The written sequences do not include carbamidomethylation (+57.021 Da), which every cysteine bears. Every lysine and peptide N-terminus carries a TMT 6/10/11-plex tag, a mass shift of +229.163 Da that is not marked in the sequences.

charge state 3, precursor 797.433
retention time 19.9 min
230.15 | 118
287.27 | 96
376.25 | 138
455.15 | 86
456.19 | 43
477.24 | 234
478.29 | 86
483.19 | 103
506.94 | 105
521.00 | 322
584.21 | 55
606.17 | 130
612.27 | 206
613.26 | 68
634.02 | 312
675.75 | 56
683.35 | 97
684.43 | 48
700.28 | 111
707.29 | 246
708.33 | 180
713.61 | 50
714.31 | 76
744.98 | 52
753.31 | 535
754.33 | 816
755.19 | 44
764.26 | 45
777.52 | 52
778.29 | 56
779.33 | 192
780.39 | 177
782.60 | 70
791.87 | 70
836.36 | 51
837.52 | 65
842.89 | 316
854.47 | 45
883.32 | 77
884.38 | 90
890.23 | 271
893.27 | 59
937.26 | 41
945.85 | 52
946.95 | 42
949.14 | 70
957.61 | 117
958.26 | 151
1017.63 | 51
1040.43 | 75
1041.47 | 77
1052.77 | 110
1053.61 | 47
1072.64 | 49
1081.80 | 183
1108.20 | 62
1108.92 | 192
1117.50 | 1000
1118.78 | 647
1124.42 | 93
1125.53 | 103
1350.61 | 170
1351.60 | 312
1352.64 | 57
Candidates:
- GPVEAKPECQETETK: secure, 99%
Mods: only the fixed ones
Chemical formula: C94[13C]12H175N22[15N]3O34S
Theoretical neutral mass: 2389.2768 Da
Explained intensity: 37%
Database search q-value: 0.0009
Source protein: Neural cell adhesion molecule 1 (NCAM1, P13591)
Protein positions: 821-835
Organism: Homo sapiens
Neutral mass: 2389.277 Da
Order taken from the database: P2-V3, P7-E8
Matched peaks:
230.15 | 118 = n/a
287.27 | 96 = b1
376.25 | 138 = y1
455.15 | 86 = a3
456.19 | 43 = n/a
477.24 | 234 = y2
478.29 | 86 = y2 isotope
483.19 | 103 = b3
506.94 | 105 = n/a
521.00 | 322 = b6^2+
584.21 | 55 = n/a
606.17 | 130 = y3
612.27 | 206 = b4
613.26 | 68 = b4 isotope
634.02 | 312 = b8^2+
675.75 | 56 = y9^2+
683.35 | 97 = b5
684.43 | 48 = b5 isotope
700.28 | 111 = n/a
707.29 | 246 = y4
708.33 | 180 = n/a
713.61 | 50 = n/a
714.31 | 76 = b9^2+
744.98 | 52 = n/a
753.31 | 535 = n/a
754.33 | 816 = n/a
755.19 | 44 = n/a
764.26 | 45 = n/a
777.52 | 52 = n/a
778.29 | 56 = n/a
779.33 | 192 = n/a
780.39 | 177 = n/a
782.60 | 70 = n/a
791.87 | 70 = n/a
836.36 | 51 = y5
837.52 | 65 = n/a
842.89 | 316 = b11^2+
854.47 | 45 = y10^2+
883.32 | 77 = n/a
884.38 | 90 = b12-17^2+ or b12-18^2+
890.23 | 271 = y11^2+
893.27 | 59 = n/a
937.26 | 41 = n/a
945.85 | 52 = n/a
946.95 | 42 = n/a
949.14 | 70 = n/a
957.61 | 117 = b13^2+
958.26 | 151 = n/a
1017.63 | 51 = n/a
1040.43 | 75 = n/a
1041.47 | 77 = n/a
1052.77 | 110 = y14^2+
1053.61 | 47 = n/a
1072.64 | 49 = n/a
1081.80 | 183 = n/a
1108.20 | 62 = n/a
1108.92 | 192 = n/a
1117.50 | 1000 = n/a
1118.78 | 647 = n/a
1124.42 | 93 = y7
1125.53 | 103 = n/a
1350.61 | 170 = y9
1351.60 | 312 = n/a
1352.64 | 57 = n/a

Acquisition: The sample was taken from Homo sapiens. Sample details: material: cells (streptavidin-enriched proximity-labeled proteins); genotype: doxycycline-inducible AT1R-APEX overexpression; extract: biotin-streptavidin enrichment; method: TMT multiplexed labeling, Orbitrap. Protease: trypsin. Fragmentation mode: CID. Expect fragment mass errors of up to 0.5 m/z.